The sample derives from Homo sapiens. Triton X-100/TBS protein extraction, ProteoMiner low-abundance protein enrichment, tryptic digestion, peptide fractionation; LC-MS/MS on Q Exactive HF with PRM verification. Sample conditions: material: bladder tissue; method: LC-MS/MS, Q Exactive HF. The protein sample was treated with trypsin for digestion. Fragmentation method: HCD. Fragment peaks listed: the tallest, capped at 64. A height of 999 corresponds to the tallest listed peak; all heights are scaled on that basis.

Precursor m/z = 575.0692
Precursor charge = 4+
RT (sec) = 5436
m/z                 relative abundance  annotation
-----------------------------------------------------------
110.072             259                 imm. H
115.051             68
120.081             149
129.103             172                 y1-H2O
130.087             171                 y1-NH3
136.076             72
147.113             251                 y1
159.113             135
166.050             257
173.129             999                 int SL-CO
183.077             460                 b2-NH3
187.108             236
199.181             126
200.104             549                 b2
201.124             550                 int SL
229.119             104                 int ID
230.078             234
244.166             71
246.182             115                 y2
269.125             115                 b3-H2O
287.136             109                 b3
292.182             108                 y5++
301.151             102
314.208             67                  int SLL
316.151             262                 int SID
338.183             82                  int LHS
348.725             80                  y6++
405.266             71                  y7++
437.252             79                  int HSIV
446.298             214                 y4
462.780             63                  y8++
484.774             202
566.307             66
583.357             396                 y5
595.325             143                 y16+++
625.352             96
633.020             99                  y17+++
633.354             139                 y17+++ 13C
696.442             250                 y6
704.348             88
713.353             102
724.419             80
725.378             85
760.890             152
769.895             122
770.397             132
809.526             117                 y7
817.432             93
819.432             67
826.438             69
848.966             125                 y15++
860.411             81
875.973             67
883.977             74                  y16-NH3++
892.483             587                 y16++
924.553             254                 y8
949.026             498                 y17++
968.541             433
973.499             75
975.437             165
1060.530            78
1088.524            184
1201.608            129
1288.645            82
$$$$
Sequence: AQSLLSTDREASIDILHSIVK via the M+1 peak
Match probability: 90%
Mods: none
Bonds covered: 12 of 20
Observed mass: 2296.248 Da (M+1 peak)